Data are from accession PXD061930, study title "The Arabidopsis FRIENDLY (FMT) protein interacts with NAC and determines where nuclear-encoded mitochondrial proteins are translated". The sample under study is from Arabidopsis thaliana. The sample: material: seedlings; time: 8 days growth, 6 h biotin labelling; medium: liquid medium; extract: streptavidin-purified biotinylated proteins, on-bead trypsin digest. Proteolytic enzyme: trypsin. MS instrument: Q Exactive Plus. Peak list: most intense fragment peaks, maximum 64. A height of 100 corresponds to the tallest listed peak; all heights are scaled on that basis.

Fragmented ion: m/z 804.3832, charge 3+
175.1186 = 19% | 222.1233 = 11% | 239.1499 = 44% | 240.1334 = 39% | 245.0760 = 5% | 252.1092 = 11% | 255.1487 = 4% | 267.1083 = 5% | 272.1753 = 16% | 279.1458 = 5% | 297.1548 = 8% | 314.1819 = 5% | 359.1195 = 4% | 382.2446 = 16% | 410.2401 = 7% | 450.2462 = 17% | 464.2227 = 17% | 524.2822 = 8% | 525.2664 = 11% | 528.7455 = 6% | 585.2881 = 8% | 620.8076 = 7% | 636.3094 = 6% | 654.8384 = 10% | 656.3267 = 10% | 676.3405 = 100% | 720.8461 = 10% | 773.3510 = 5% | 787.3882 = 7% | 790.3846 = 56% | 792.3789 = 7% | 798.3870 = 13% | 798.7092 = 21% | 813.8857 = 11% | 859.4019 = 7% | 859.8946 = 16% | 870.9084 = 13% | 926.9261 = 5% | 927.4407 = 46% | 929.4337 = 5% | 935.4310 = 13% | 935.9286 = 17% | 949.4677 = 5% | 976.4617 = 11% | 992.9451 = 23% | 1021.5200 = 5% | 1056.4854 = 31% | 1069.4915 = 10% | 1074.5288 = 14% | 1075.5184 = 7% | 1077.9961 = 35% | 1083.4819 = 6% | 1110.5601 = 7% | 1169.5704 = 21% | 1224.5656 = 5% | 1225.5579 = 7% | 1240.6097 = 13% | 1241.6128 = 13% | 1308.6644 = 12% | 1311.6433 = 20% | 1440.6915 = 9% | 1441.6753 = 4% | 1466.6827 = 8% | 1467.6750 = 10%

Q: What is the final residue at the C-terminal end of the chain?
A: R, that is, arginine.

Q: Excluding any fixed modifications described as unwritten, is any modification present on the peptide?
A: No modification to report.

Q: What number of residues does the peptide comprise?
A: Length: 21 residues.

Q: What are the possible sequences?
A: QKGIDENWEAALEHNPEGFAR, probability 0.99

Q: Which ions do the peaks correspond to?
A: {"y6": 676.34, "y7": 790.38, "y8": 927.44, "b2-H2O": 239.15, "b2-NH3": 240.13, "y19^2+": 1078.00, "y9": 1056.49, "y17^2+": 992.95, "p-NH3^3+": 798.71, "y10": 1169.57, "y12": 1311.64, "y1": 175.12, "y4": 450.25, "y16^2+ 13C": 935.93, "y8^2+": 464.22, "b15-NH3^2+": 859.89, "y11 13C": 1241.61, "y16^2+": 935.43, "p-H2O^3+": 798.39, "y11": 1240.61, "y15^2+": 870.91, "internal HN": 252.11, "y14^2+": 813.89, "b5-NH3": 525.27, "y13^2+": 720.85, "y12^2+": 656.33, "b13-NH3": 1467.68, "y19-NH3^2+": 1069.49, "y13": 1440.69, "b3-NH3": 297.15, "b5-H2O": 524.28, "b13-H2O": 1466.68, "y10^2+": 585.29, "b15-H2O^2+": 859.40, "b4-NH3": 410.24, "b11-NH3": 1225.56, "y11^2+": 620.81, "y9^2+": 528.75, "b3": 314.18, "y7-NH3": 773.35, "internal DE": 245.08, "b11-H2O": 1224.57, "internal EH": 267.11, "internal DEN": 359.12}

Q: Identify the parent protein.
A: Protein DNA-DAMAGE INDUCIBLE 1 (DDI1, Q1EBV4), residues 178 to 198 (other genes whose proteins hold it: 1).

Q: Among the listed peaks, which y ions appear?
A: y1, y4, y6, y7, y8, y9, y10, y11, y12, y13, y14, y15, y16, y17 and y19.

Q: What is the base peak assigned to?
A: Identity of m/z 676.3405: y6 - the last 6 residues (PEGFAR), charge 1+.